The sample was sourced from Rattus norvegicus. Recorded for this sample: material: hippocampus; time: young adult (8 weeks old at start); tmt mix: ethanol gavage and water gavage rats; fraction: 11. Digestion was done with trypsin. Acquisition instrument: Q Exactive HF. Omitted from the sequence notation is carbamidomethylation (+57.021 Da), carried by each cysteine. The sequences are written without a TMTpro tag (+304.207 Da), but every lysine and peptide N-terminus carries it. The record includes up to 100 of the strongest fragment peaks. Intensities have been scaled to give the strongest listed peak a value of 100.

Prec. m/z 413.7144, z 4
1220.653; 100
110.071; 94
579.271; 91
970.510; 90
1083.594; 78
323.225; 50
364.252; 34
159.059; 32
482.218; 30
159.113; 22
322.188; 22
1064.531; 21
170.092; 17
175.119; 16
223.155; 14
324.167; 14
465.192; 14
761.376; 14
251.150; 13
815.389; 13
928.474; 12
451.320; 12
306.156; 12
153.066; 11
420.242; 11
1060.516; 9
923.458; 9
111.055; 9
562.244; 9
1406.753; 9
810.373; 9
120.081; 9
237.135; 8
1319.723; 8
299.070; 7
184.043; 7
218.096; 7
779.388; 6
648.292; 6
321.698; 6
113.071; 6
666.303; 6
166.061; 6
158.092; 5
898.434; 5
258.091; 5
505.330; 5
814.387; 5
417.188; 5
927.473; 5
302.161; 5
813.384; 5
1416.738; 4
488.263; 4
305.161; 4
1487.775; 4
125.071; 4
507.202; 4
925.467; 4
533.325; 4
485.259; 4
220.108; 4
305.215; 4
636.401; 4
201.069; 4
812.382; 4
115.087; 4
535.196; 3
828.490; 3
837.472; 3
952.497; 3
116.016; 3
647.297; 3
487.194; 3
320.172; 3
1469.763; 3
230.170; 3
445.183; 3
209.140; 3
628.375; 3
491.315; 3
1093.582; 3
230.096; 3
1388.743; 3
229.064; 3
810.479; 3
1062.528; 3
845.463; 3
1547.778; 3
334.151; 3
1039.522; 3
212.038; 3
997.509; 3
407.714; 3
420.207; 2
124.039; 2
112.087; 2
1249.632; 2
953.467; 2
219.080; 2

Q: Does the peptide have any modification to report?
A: The answer is no.

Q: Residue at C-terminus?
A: Arginine, i.e. R.

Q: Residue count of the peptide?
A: Its length is 11 residues.

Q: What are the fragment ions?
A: 175.119 -> y1+ +R, 322.188 -> y2+ +F, 482.218 -> y3+ +C, 579.271 -> y4+ +P, 666.303 -> y5+ +S, 779.388 -> y6+ +L, 306.156 -> y7+++ +H, 158.092 -> y1-NH3+, 305.161 -> y2-NH3+, 465.192 -> y3-NH3+, 562.244 -> y4-NH3+, 648.292 -> y5-H2O+, 761.376 -> y6-H2O+, 898.434 -> y7-H2O+, 997.509 -> y8-H2O+, 485.259 -> b6-NH3++, 324.167 -> int SVH, 110.071 -> H immonium, 112.087 -> R-NH3 immonium, 120.081 -> F immonium, 305.215 -> whole tag

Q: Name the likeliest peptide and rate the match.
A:
1) NMSVHLSPCFR - 0.99

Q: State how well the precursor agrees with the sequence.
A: Referenced to the computed m/z of 413.7147, the error is -0.6 ppm.

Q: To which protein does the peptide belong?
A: Small ribosomal subunit protein uS17 (Rps11, P62282), residues 108 to 118 (other genes whose proteins hold it: 2).

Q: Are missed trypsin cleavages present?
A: Zero missed sites.

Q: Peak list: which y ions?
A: y1, y2, y3, y4, y5, y6 and y7.